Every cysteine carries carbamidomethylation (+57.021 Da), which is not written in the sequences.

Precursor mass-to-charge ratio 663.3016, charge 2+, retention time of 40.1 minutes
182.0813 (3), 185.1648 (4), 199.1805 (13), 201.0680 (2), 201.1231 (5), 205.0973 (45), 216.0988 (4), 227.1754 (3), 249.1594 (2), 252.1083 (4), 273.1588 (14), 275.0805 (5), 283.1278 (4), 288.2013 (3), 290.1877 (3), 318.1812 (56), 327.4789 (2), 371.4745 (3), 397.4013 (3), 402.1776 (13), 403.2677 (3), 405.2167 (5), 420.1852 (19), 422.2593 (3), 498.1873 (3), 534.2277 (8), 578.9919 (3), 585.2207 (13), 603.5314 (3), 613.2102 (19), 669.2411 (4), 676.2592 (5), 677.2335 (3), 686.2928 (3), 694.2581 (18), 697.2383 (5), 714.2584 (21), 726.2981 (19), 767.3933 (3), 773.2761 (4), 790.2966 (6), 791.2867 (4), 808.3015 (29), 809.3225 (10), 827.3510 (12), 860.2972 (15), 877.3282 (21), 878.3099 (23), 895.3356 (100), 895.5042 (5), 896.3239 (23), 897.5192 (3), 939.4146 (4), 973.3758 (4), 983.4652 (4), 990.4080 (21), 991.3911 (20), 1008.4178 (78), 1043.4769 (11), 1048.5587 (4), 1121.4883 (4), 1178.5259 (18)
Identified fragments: 182.0813 y1 | 199.1805 internal IL-28 | 201.1231 internal LS | 205.0973 b2 | 227.1754 internal IL | 252.1083 internal NH | 275.0805 internal NC | 283.1278 y2 | 290.1877 a3 | 318.1812 b3 | 402.1776 y3-18 | 420.1852 y3 | 534.2277 y4 | 676.2592 y5-18 | 677.2335 y5-17 | 694.2581 y5 | 790.2966 y6-18 | 791.2867 y6-17 | 808.3015 y6 | 877.3282 y7-18 | 878.3099 y7-17 | 895.3356 y7 | 990.4080 y8-18 | 991.3911 y8-17 | 1008.4178 y8 | 1043.4769 b9 | 1121.4883 y9 | 1178.5259 y10
Proposed peptides: {"FGILSNCNHTY": 0.99}
Modified residues: only the fixed ones
Elemental formula: C58H84N16O18S
Theoretical neutral mass: 1324.5870 Da
Error: +1.2 ppm
Backbone bonds with an ion: 10 of 10
Neutral mass: 1324.589 Da

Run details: Sample: Homo sapiens. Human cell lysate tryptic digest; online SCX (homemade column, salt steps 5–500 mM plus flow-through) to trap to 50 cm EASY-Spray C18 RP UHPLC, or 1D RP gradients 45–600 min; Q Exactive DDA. Sample conditions: run type: fraction series; material: cell lysate tryptic digest; method: 2D SCX-RP UHPLC-MS/MS, short gradients; fraction: SCX 20 mM salt step. Dissociation method: HCD.